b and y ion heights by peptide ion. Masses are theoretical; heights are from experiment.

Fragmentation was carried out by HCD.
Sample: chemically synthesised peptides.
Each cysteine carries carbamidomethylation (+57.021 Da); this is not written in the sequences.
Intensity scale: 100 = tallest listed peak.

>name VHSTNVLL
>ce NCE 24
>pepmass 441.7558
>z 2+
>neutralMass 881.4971
No.	Ion m/z	Int.	Annotation
1	132.102	18	y1
2	237.135	1	b2
3	245.186	14	y2
4	270.132	1	b5^2
5	319.666	9	b6^2
6	324.167	1	b3
7	344.254	1	y3
8	376.208	4	b7^2
9	425.214	1	b4
10	539.257	18	b5
11	638.326	100	b6
12	751.410	23	b7

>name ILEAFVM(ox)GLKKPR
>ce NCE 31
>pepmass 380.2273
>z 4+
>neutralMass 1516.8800
No.	Ion m/z	Int.	Annotation
1	175.119	26	y1
2	227.175	31	b2
3	264.684	6	y4^2
4	272.172	41	y2
5	321.227	6	y5^2
6	349.737	28	y6^2
7	356.218	14	b3
8	364.551	8	y9^3
9	400.267	31	y3
10	423.255	100	y7^2
11	427.255	13	b4
12	472.789	71	y8^2
13	528.362	36	y4
14	546.323	30	y9^2
15	574.324	6	b5
16	581.842	41	y10^2
17	641.446	5	y5
18	646.363	16	y11^2
19	698.467	40	y6
20	845.503	11	y7

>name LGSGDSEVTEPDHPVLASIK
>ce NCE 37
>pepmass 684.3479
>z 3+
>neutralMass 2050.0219
No.	Ion m/z	Int.	Annotation
1	147.113	65	y1
2	171.113	72	b2
3	258.145	18	b3
4	260.197	19	y2
5	315.166	7	b4
6	347.229	21	y3
7	418.266	20	y4
8	432.769	16	y8^2
9	531.350	13	y5
10	538.809	51	y10^2
11	653.854	19	y12^2
12	703.388	18	y13^2
13	727.471	100	y7
14	811.425	9	y15^2
15	864.530	27	y8
16	1076.610	80	y10
17	1205.652	16	y11
18	1306.700	33	y12
19	1405.769	11	y13

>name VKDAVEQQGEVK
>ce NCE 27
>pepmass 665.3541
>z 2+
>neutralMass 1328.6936
No.	Ion m/z	Int.	Annotation
1	147.113	12	y1
2	228.171	36	b2
3	246.181	21	y2
4	343.198	16	b3
5	375.224	2	y3
6	414.235	14	b4
7	432.245	10	y4
8	478.246	1	b9^2
9	513.303	18	b5
10	542.767	2	b10^2
11	560.304	8	y5
12	592.301	1	b11^2
13	615.820	58	y11^2
14	642.346	9	b6
15	688.362	17	y6
16	770.404	4	b7
17	817.405	47	y7
18	898.463	4	b8
19	916.473	26	y8
20	955.484	1	b9
21	987.511	24	y9
22	1084.527	16	b10
23	1102.537	100	y10
24	1183.595	9	b11
25	1230.632	1	y11

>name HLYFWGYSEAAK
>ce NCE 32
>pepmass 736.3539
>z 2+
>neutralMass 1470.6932
No.	Ion m/z	Int.	Annotation
1	147.113	15	y1
2	218.150	12	y2
3	251.150	100	b2
4	289.187	13	y3
5	402.695	1	b6^2
6	414.214	17	b3
7	418.230	6	y4
8	484.227	1	b7^2
9	505.262	14	y5
10	527.743	1	b8^2
11	561.282	8	b4
12	592.264	1	b9^2
13	627.783	1	b10^2
14	668.325	6	y6
15	725.346	22	y7
16	747.361	5	b5
17	804.383	9	b6
18	911.426	20	y8
19	967.446	6	b7
20	1054.478	2	b8
21	1058.494	20	y9
22	1183.521	3	b9
23	1221.557	53	y10
24	1254.558	4	b10
25	1325.595	3	b11
26	1334.642	12	y11

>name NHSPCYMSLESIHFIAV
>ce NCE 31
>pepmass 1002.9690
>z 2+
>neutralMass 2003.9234
No.	Ion m/z	Int.	Annotation
1	189.123	1	y2
2	252.109	100	b2
3	339.141	45	b3
4	449.276	1	y4
5	489.184	1	b8^2
6	545.726	1	b9^2
7	586.335	10	y5
8	596.225	2	b5
9	610.247	2	b10^2
10	653.763	2	b11^2
11	710.305	1	b12^2
12	759.288	3	b6
13	778.835	19	b13^2
14	786.451	1	y7
15	833.902	1	y14^2
16	852.369	10	b14^2
17	890.328	5	b7
18	908.911	4	b15^2
19	915.493	1	y8
20	944.429	2	b16^2
21	945.948	1	y16^2
22	977.360	2	b8
23	1028.578	1	y9
24	1090.444	2	b9
25	1115.609	2	y10
26	1246.650	2	y11
27	1306.519	6	b11
28	1409.713	1	y12
29	1419.603	7	b12
30	1556.662	1	b13
31	1569.744	1	y13
32	1666.797	9	y14
33	1753.829	3	y15

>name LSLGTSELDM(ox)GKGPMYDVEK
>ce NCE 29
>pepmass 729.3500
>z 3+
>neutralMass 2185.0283
No.	Ion m/z	Int.	Annotation
1	147.113	27	y1
2	201.123	59	b2
3	276.155	10	y2
4	375.224	11	y3
5	490.251	6	y4
6	635.794	22	y11^2
7	653.314	8	y5
8	653.321	8	b13^2
9	693.307	26	y12^2
10	701.848	30	b14^2
11	749.849	33	y13^2
12	814.371	14	y14^2
13	857.887	32	y15^2
14	908.411	31	y16^2
15	936.921	100	y17^2
16	938.429	22	y8
17	993.463	45	y18^2
18	1036.979	38	y19^2
19	1123.545	11	y10
20	1270.581	12	y11
21	1385.608	8	y12

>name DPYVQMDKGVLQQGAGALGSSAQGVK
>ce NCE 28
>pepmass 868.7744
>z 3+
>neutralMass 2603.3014
No.	Ion m/z	Int.	Annotation
1	147.113	9	y1
2	213.087	24	b2
3	246.181	3	y2
4	303.203	15	y3
5	376.150	100	b3
6	423.738	3	y9^2
7	431.261	9	y4
8	475.219	51	b4
9	487.767	1	y11^2
10	502.298	8	y5
11	517.734	1	b9^2
12	523.285	1	y12^2
13	567.268	2	b10^2
14	589.330	14	y6
15	603.277	22	b5
16	615.826	8	y14^2
17	623.810	5	b11^2
18	676.362	20	y7
19	679.855	7	y15^2
20	687.840	8	b12^2
21	733.384	100	y8
22	736.397	3	y16^2
23	751.869	9	b13^2
24	780.380	9	b14^2
25	815.898	6	b15^2
26	844.409	7	b16^2
27	846.468	55	y9
28	849.345	7	b7
29	878.489	4	y19^2
30	879.928	6	b17^2
31	917.505	19	y10
32	936.003	6	y20^2
33	974.527	68	y11
34	977.440	4	b8
35	1001.523	10	y21^2
36	1034.461	6	b9
37	1045.564	16	y12
38	1065.552	17	y22^2
39	1087.531	2	b22^2
40	1102.585	46	y13
41	1133.530	16	b10
42	1230.644	15	y14
43	1246.614	12	b11
44	1358.702	4	y15
45	1374.672	7	b12
46	1471.786	2	y16
47	1502.731	2	b13

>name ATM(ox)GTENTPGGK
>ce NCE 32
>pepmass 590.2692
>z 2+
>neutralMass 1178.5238
No.	Ion m/z	Int.	Annotation
1	147.113	5	y1
2	173.092	15	b2
3	204.134	8	y2
4	261.156	12	y3
5	320.127	5	b3
6	358.208	100	y4
7	377.149	3	b4
8	459.256	14	y5
9	478.197	3	b5
10	504.227	22	y10^2
11	554.751	13	y11^2
12	573.299	19	y6
13	607.239	1	b6
14	702.342	25	y7
15	803.389	18	y8
16	822.330	2	b8
17	860.411	81	y9
18	1007.446	17	y10

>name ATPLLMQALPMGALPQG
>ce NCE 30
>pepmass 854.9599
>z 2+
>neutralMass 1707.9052
No.	Ion m/z	Int.	Annotation
1	173.092	2	b2
2	204.098	8	y2
3	301.151	100	y3
4	383.229	3	b4
5	414.235	5	y4
6	496.313	4	b5
7	627.353	2	b6
8	755.412	5	b7
9	770.387	15	y8
10	826.449	11	b8
11	939.533	10	b9

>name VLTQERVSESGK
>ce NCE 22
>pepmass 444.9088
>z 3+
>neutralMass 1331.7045
No.	Ion m/z	Int.	Annotation
1	147.113	1	y1
2	204.134	1	y2
3	213.160	9	b2
4	291.166	1	y3
5	314.207	1	b3
6	364.208	1	b6^2
7	381.709	1	y7^2
8	413.743	1	b7^2
9	420.209	1	y4
10	446.230	1	y8^2
11	457.259	1	b8^2
12	507.241	1	y5
13	510.259	4	y9^2
14	560.783	100	y10^2
15	565.296	1	b10^2
16	593.807	1	b11^2
17	606.309	1	y6
18	617.325	29	y11^2
19	727.410	1	b6
20	762.410	1	y7
21	891.453	1	y8